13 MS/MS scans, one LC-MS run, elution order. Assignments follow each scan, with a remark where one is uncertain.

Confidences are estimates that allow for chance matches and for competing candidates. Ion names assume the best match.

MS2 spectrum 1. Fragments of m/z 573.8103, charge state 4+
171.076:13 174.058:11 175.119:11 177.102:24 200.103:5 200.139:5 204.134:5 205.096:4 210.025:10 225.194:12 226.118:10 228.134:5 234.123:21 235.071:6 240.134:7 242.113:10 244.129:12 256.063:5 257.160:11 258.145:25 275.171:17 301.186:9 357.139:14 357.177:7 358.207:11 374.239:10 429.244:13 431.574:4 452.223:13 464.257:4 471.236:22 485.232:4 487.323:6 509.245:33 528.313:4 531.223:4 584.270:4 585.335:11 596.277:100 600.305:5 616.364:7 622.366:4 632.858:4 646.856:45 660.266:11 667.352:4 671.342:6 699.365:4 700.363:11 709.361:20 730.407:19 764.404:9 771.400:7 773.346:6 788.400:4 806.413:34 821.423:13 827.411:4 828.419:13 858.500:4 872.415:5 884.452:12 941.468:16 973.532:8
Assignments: 175.119: y1, 240.134: int ISG-H2O, 258.145: int ISG, 431.574: b11^3+, 452.223: y4, 509.245: y5, 596.277: y6, 600.305: b4, 622.366: int PSLRPA, 646.856: b11^2+, 671.342: b5, 709.361: y7, 788.400: y8-H2O, 806.413: y8
Leading candidate: K(+57.02)REEAPSLRPAPPPISGGGYR
Estimated confidence: 15%
Other candidates: KRE(+57.02)EAPSLRPAPPPISGGGYR - 5%; KREE(+57.02)APSLRPAPPPISGGGYR - 5%; (+57.02)-KREEAPSLRPAPPPISGGGYR - 5%; other - 70%
The fragments leave the site open.

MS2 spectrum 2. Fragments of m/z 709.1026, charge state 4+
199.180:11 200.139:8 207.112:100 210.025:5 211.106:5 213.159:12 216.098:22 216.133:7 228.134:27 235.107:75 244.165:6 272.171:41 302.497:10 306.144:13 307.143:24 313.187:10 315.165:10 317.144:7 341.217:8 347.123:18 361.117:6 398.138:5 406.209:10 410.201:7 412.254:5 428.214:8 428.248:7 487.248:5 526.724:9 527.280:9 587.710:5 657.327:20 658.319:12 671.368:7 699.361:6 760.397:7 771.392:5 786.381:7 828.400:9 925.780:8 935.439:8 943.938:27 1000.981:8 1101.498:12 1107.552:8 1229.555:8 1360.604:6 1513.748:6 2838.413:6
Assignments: 200.139: int QV-CO, 207.112: a2, 213.159: int VL, 216.098: int SQ, 216.133: int SK, 228.134: int QV, 235.107: b2, 306.144: b3, 307.143: y2, 313.187: int PSK, 315.165: int SQV, 317.144: int TSQ, 341.217: int QVL, 406.209: y3, 428.214: int PSKD, 428.248: int SQVL, 527.280: int PSKDV, 658.319: int PSKDVM, 699.361: y5, 828.400: y6, 943.938: y16^2+, 1101.498: y9, 1229.555: y10, 1360.604: y11
Leading candidate: YAATSQVLLPSKDVMQGTDEH(+57.02)VVC(+57.02)K
Estimated confidence: 40%
Other candidates: other - 60%

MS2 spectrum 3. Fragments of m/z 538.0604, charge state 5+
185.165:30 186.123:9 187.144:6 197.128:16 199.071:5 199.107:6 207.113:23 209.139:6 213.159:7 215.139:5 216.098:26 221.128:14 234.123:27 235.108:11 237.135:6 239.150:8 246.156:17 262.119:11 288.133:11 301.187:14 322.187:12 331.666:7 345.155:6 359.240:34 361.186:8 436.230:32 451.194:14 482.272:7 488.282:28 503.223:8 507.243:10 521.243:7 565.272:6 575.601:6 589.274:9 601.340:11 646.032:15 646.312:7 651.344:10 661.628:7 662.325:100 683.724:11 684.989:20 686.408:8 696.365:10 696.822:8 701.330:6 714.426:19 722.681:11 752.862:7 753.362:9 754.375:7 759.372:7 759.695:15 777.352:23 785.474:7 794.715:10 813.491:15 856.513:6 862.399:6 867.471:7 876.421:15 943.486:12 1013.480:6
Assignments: 288.133: b3-H2O, 322.187: y2, 331.666: y5^2+, 436.230: y3, 503.223: b5-H2O, 507.243: y8^2+, 565.272: y4, 662.325: y5, 684.989: y16^3+, 722.681: y17^3+, 777.352: y6, 862.399: y13^2+, 876.421: y7, 1013.480: y8
Leading candidate: GTFSQLSELH(+57.02)C(+57.02)DKLHVDPENFR
Estimated confidence: 20%
Other candidates: GTFSQLSELHC(+57.02)DK(+57.02)LHVDPENFR - 10%; (+57.02)-GTFSQLSELHC(+57.02)DKLHVDPENFR - 5%; other - 65%
The fragments leave the site open.

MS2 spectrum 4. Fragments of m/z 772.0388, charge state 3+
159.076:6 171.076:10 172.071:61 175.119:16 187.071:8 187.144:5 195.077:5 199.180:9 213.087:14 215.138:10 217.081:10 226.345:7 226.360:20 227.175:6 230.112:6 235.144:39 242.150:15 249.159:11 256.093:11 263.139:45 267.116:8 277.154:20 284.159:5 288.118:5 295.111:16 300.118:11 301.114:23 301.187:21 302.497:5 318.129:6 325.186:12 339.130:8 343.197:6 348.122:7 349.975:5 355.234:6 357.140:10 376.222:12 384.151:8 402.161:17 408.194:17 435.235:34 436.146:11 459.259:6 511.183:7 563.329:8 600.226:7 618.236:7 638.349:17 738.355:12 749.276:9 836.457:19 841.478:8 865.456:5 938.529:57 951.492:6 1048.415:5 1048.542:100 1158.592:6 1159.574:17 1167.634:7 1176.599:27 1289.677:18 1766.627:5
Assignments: 159.076: int GE-CO, 172.071: b2, 175.119: y1, 187.071: int GE, 199.180: int LI-CO, 213.087: int PD, 217.081: int SE, 227.175: int LI, 242.150: int IQ, 249.159: int YL-CO, 267.116: int MY-CO, 277.154: int YL, 288.118: int GET, 295.111: int MY, 300.118: int PDS, 301.114: b3, 318.129: int ETS, 348.122: int SEM, 355.234: int LIQ, 384.151: b4-H2O, 402.161: b4, 408.194: int MYL, 435.235: y3, 511.183: int SEMY, 563.329: y4, 600.226: b6-H2O, 618.236: b6, 749.276: b7, 836.457: y7, 951.492: y8, 1048.542: y9, 1158.592: y10-H2O, 1159.574: y10-NH3, 1176.599: y10, 1289.677: y11
Leading candidate: (+57.02)-GGETSEMYLIQPDSSVKPYR
Estimated confidence: 75%
Other candidates: other - 25%

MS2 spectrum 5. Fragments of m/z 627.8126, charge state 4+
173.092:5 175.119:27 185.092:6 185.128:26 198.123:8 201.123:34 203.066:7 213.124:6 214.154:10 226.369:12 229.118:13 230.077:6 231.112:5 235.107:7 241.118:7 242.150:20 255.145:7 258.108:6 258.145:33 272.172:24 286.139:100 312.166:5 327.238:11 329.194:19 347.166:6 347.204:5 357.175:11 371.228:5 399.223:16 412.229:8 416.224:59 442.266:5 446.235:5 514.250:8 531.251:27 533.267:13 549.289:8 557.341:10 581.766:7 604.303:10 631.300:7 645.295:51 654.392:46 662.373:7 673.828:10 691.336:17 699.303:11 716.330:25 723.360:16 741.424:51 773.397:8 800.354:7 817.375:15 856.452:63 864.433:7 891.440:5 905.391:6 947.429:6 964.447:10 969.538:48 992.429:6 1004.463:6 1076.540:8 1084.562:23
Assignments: 175.119: y1, 185.128: b2, 214.154: a3, 242.150: b3, 255.145: y2-NH3, 258.145: int GIS, 272.172: y2, 312.166: y3-NH3, 329.194: y3, 371.228: int LGIS, 399.223: int AEVV, 412.229: b8^2+, 416.224: y4, 442.266: b5, 531.251: y5, 645.295: y6, 673.828: b12^2+, 699.303: y7-NH3, 716.330: y7, 723.360: b13^2+, 800.354: y8-NH3, 817.375: y8, 947.429: y9-NH3, 964.447: y9
Leading candidate: ALGISPFHEH(+57.02)AEVVFTANDSGPR
Estimated confidence: 30%
Other candidates: ALGISPFH(+57.02)EHAEVVFTANDSGPR - 25%; ALGISPFHEHAE(+57.02)VVFTANDSGPR - 10%; ALGISPFHE(+57.02)HAEVVFTANDSGPR - 10%; other - 25%
The fragments leave the site open.

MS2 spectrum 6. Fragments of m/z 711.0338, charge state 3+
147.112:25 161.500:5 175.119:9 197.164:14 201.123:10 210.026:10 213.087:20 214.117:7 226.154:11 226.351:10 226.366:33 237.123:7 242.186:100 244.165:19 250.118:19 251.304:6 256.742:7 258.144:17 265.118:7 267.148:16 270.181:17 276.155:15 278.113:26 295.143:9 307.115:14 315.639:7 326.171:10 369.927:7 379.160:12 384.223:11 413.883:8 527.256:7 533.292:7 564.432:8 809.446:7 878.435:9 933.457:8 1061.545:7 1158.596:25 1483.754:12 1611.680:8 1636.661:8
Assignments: 147.112: y1, 213.087: int PD, 214.117: int VN, 226.154: int PK, 237.123: int YT-CO, 242.186: a2, 250.118: int NY-CO, 258.144: y2-H2O, 265.118: int YT, 267.148: y5^2+, 270.181: b2, 276.155: y2, 278.113: int NY, 326.171: int PDL, 379.160: int NYT, 384.223: b3, 533.292: y5, 933.457: y9, 1061.545: y10, 1158.596: y11
Leading candidate: (+57.02)-IVNYTPDLPKDAVDSAVEK
Estimated confidence: 70%
Other candidates: other - 30%

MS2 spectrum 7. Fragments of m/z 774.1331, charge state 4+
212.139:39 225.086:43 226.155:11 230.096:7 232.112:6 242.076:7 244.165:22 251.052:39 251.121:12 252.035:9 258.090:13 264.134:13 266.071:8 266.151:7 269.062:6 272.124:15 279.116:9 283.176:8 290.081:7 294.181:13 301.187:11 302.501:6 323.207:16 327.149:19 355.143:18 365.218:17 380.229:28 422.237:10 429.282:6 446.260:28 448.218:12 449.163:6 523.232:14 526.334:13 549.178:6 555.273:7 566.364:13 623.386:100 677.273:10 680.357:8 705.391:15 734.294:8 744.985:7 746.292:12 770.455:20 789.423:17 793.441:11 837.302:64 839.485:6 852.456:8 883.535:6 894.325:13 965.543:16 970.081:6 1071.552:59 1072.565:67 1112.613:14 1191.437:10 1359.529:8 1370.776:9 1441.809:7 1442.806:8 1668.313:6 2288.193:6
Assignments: 225.086: b3^2+, 226.155: y2-H2O, 244.165: y2, 266.151: int PAP, 294.181: int PPV, 355.143: int C(+57.02)PP, 365.218: int APPV, 380.229: int PPK(+57.02), 422.237: int PPVAG, 429.282: y3, 449.163: b3, 523.232: int PPC(+57.02)PA, 526.334: y4, 549.178: int C(+57.02)C(+57.02)VE, 623.386: y5, 677.273: b5, 770.455: y6, 837.302: b6, 883.535: y7, 1191.437: b9, 1359.529: b11, 1370.776: y12, 1441.809: y13, 1442.806: y13 M+1
Leading candidate: KC(+57.02)C(+57.02)VEC(+57.02)PPC(+57.02)PAPPVAGPSVFLFPPK(+57.02)PK
Estimated confidence: 70%
Other candidates: other - 30%

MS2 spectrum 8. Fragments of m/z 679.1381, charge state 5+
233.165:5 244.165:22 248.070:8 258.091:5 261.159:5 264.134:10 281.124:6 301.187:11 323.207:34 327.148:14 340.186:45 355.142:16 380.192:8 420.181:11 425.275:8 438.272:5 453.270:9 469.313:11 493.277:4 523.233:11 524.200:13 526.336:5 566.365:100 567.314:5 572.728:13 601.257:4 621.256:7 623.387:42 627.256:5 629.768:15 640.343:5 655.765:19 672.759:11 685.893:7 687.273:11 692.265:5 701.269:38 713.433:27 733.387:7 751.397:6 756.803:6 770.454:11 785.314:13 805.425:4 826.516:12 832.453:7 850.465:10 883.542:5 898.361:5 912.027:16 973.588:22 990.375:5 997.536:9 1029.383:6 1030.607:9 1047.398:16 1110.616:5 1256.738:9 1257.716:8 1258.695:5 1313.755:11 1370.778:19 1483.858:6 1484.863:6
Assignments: 233.165: int FL-CO, 244.165: y2, 248.070: b2, 258.091: int C(+57.02)P, 261.159: int FL, 323.207: int PPK, 340.186: int PEL, 355.142: int C(+57.02)PP, 453.270: int PELL, 469.313: y4, 523.233: int PPC(+57.02)PA, 524.200: b8^2+, 566.365: y5, 567.314: int PELLGG, 572.728: b9^2+, 621.256: b10^2+, 685.893: y13^2+, 692.265: b11-H2O^2+, 701.269: b11^2+, 713.433: y6, 785.314: b13^2+, 826.516: y7, 898.361: b15^2+, 912.027: y17^2+, 973.588: y8, 1029.383: b8-H2O, 1047.398: b8, 1256.738: y11, 1313.755: y12, 1370.778: y13, 1483.858: y14, 1484.863: y14 M+1
Leading candidate: SC(+57.02)DKTH(+57.02)TC(+57.02)PPC(+57.02)PAPELLGGPSVFLFPPKPK
Estimated confidence: 45%
Other candidates: SC(+57.02)DK(+57.02)THTC(+57.02)PPC(+57.02)PAPELLGGPSVFLFPPKPK - 20%; SC(+57.02)D(+57.02)KTHTC(+57.02)PPC(+57.02)PAPELLGGPSVFLFPPKPK - 10%; other - 25%
The fragments leave the site open.

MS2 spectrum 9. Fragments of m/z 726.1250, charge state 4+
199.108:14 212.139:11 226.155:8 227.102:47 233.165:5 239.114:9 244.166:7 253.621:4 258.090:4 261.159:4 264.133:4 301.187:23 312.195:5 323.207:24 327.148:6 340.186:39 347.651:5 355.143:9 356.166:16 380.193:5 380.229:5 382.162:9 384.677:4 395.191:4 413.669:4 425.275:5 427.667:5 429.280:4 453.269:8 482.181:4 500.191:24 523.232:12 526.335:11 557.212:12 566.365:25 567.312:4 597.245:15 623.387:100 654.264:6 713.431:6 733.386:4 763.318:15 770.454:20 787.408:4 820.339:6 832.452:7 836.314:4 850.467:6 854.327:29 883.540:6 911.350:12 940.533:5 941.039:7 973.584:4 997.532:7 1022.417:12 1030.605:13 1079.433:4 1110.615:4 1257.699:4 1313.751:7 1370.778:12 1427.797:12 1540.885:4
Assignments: 199.108: int PE-CO, 226.155: y2-H2O, 227.102: int PE, 233.165: int FL-CO, 239.114: b2, 244.166: y2, 258.090: int C(+57.02)P, 261.159: int FL, 312.195: y5^2+, 340.186: int PEL, 347.651: b6^2+, 355.143: int C(+57.02)PP, 380.229: int PPK(+57.02), 395.191: int PAPE, 427.667: b7^2+, 429.280: y3, 453.269: int PELL, 482.181: b4-H2O, 500.191: b4, 523.232: int PPC(+57.02)PA, 526.335: y4, 567.312: int PELLGG, 597.245: b5, 623.387: y5, 770.454: y6, 836.314: b7-H2O, 854.327: b7, 883.540: y7, 940.533: y17^2+, 941.039: y17^2+ M+1, 1022.417: b9, 1030.605: y8, 1313.751: y11, 1370.778: y12, 1427.797: y13, 1540.885: y14
Leading candidate: THTC(+57.02)PPC(+57.02)PAPELLGGPSVFLFPPK(+57.02)PK
Estimated confidence: 70%
Other candidates: other - 30%

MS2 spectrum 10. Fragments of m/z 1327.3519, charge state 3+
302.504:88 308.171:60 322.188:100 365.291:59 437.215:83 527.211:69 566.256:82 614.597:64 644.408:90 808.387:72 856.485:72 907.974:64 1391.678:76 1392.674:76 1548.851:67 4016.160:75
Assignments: 308.171: b2, 437.215: b3, 566.256: b4, 644.408: y6, 808.387: b6, 856.485: y8
Leading candidate: (+57.02)-LHEEEIQELQAQIQEQHVQIDVDVSKPDLTAALR
Estimated confidence: 40%
Other candidates: other - 60%

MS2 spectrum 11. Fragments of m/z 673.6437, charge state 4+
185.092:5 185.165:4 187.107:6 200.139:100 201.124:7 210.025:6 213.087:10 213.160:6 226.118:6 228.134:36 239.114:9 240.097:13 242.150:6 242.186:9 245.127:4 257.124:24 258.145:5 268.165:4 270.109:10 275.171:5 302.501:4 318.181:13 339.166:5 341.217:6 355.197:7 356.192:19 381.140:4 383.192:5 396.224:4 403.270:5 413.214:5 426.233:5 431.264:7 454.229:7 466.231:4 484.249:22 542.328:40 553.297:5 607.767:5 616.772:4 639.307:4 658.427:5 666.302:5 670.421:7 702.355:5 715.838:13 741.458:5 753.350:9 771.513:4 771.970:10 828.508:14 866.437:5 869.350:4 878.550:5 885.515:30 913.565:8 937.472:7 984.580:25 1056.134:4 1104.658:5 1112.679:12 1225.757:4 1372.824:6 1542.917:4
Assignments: 185.092: int PD-CO, 185.165: int VL-CO, 200.139: a2, 213.087: int PD, 213.160: int VL, 226.118: int QP, 228.134: b2, 242.150: int LQ, 242.186: int LK, 257.124: int QQ, 258.145: y2-NH3, 268.165: int PGL, 270.109: int PDG, 275.171: y2, 318.181: int GIF, 339.166: b3-NH3, 341.217: int GLAV, 356.192: b3, 383.192: int PDGL, 396.224: int PGLQ, 431.264: int LGIF, 454.229: int PDGLA, 484.249: b4, 542.328: y5, 553.297: int PDGLAV, 670.421: y6, 741.458: y7, 753.350: b7, 771.970: y15^2+, 866.437: b8, 885.515: y9, 913.565: y18^2+, 937.472: b9, 984.580: y10, 1056.134: y21^2+, 1104.658: y22^2+, 1112.679: y11, 1225.757: y12, 1372.824: y13, 1542.917: y15
Leading candidate: (+57.02)-AVQQPDGLAVLGIFLKVGSAKPGLQK
Estimated confidence: 70%
Other candidates: other - 30%

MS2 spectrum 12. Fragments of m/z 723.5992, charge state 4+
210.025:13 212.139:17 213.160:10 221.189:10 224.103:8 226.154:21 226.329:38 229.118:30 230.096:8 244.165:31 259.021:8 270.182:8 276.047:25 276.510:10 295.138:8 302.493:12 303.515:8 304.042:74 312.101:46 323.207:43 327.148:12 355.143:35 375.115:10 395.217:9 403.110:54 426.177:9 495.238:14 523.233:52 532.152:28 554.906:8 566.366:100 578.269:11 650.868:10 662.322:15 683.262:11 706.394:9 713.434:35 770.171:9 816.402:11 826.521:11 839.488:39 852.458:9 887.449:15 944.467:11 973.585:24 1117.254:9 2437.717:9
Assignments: 226.154: y2-H2O, 229.118: int VE, 244.165: y2, 276.047: a2, 304.042: b2, 323.207: int PPK, 355.143: int C(+57.02)PP, 375.115: a3, 403.110: b3, 426.177: int PC(+57.02)PA, 523.233: int PPC(+57.02)PA, 532.152: b4, 566.366: y5, 713.434: y6, 826.521: y7, 839.488: y16^2+, 973.585: y8
Leading candidate: C(+39.99)C(+57.02)VEC(+57.02)PPC(+57.02)PAPPVAGPSVFLFPPKPK
Estimated confidence: 40%
Other candidates: other - 60%

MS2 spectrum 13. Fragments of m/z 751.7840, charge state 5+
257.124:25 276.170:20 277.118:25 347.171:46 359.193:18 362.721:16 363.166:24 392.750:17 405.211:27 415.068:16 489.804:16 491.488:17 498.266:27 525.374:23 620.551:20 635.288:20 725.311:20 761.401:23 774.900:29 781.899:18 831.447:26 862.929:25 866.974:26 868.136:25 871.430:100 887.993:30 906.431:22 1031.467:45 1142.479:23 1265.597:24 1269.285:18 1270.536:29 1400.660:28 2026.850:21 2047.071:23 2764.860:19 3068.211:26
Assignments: 257.124: int QQ, 276.170: b2, 277.118: int FE, 347.171: int FAQ, 363.166: int AQY, 405.211: int QYL, 498.266: y4, 635.288: y10-H2O^2+, 774.900: b13^2+, 831.447: b14^2+, 871.430: y7, 887.993: b15^2+, 1031.467: y8, 1142.479: y9-NH3, 1265.597: b10, 1270.536: y10-NH3, 1400.660: y11, 2047.071: b18-NH3
Leading candidate: FKDLGEENFK(+57.02)ALVLIAFAQYLQQC(+57.02)PFEDHVK
Estimated confidence: 15%
Other candidates: FKDLGE(+57.02)ENFKALVLIAFAQYLQQC(+57.02)PFEDHVK - 5%; FKDLGEE(+57.02)NFKALVLIAFAQYLQQC(+57.02)PFEDHVK - 5%; FKD(+57.02)LGEENFKALVLIAFAQYLQQC(+57.02)PFEDHVK - 5%; other - 70%
The fragments leave the site open.

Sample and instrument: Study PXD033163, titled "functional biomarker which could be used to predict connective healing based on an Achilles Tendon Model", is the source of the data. Biological source: Homo sapiens. Sample conditions: material: Achilles tendon biopsy; clinical group: acute Achilles tendon rupture; method: C18 nanoLC, Q Exactive HF, data-dependent HCD. Cleavage enzyme: trypsin. These are HCD spectra.